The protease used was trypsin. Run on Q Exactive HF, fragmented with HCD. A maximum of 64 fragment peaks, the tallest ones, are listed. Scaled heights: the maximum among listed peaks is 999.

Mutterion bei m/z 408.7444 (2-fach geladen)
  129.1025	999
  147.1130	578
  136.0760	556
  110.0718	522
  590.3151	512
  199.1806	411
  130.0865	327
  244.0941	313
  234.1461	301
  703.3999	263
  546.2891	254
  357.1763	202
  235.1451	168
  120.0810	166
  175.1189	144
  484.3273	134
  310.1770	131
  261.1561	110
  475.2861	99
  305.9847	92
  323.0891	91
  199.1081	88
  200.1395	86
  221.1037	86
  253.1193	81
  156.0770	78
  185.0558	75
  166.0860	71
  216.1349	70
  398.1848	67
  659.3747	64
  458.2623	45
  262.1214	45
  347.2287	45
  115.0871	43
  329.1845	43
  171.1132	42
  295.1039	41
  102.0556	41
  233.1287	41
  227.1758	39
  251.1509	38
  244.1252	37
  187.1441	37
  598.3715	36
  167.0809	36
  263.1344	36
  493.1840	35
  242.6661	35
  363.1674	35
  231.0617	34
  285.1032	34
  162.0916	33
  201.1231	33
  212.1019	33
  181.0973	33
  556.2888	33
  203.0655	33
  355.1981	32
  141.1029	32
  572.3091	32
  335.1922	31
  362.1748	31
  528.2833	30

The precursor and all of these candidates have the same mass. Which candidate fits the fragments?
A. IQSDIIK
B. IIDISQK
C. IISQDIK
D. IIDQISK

D
Counting the matched b and y ions gives 3 for A, 5 for B, 4 for C and 7 for D.

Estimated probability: 0.99
Fragment annotation: 129.1025 = y1-H2O; 130.0865 = y1-NH3; 147.1130 = y1; 199.1806 = a2; 216.1349 = y2-H2O; 227.1758 = b2; 234.1461 = y2; 329.1845 = int. QIS; 347.2287 = y3; 357.1763 = int. IDQ; 458.2623 = y4-NH3; 475.2861 = y4; 572.3091 = y5-H2O; 590.3151 = y5; 703.3999 = y6